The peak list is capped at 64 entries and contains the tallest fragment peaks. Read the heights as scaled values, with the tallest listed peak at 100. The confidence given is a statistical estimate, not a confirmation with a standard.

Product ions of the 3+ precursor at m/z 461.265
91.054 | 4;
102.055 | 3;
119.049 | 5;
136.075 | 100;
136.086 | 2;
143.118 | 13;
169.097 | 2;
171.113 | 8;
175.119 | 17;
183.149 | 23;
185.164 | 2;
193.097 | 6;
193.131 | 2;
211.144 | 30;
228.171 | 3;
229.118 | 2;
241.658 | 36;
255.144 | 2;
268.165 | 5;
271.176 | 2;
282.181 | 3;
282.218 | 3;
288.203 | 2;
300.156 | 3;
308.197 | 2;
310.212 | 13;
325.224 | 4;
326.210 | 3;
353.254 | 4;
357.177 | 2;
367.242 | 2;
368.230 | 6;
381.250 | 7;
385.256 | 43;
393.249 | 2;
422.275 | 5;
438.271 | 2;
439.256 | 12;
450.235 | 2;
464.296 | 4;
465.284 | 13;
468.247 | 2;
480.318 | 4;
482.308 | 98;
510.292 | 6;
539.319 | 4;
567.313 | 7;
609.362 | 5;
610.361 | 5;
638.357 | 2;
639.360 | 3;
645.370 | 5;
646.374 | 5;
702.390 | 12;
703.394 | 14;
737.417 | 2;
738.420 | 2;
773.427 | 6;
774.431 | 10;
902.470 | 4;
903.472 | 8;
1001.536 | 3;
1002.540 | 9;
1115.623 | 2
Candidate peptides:
1. VAPLVEAGYPPLR: 0.99
Modifications: none
Elemental formula: C65H104N16O17
Monoisotopic mass: 1380.7765 Da
Taxon: Arabidopsis thaliana
Fragment assignments:
Imm-E 102.055
Imm-Y 136.075
a2 143.118
internal AP 169.097
b2 171.113
y1 175.119
internal PL-CO 183.149
y3(2+) 193.131
internal PL 211.144
internal VE 229.118
y4(2+) 241.658
b3 268.165
y2-NH3 271.176
internal APL 282.181
y2 288.203
internal VEA 300.156
internal PPL 308.197
internal PLV 310.212
a4 353.254
internal VEAG 357.177
y3-H2O 367.242
y3-NH3 368.230
b4 381.250
y3 385.256
internal PLVE 439.256
y4-H2O 464.296
y4-NH3 465.284
b5 480.318
y4 482.308
internal PLVEA 510.292
internal PLVEAG 567.313
b6 609.362
y5 645.370
y6 702.390
b8 737.417
y7 773.427
y8 902.470
y9 1001.536

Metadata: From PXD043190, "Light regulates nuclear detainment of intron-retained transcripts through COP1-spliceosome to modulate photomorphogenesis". Organism(s): Arabidopsis thaliana. The sample: genotype: DCS2 overexpression (YFP tag); treatment: immunoprecipitation bait DCS2 (YFP tag). The protease here was trypsin. Spectra were recorded on Orbitrap Fusion using HCD fragmentation.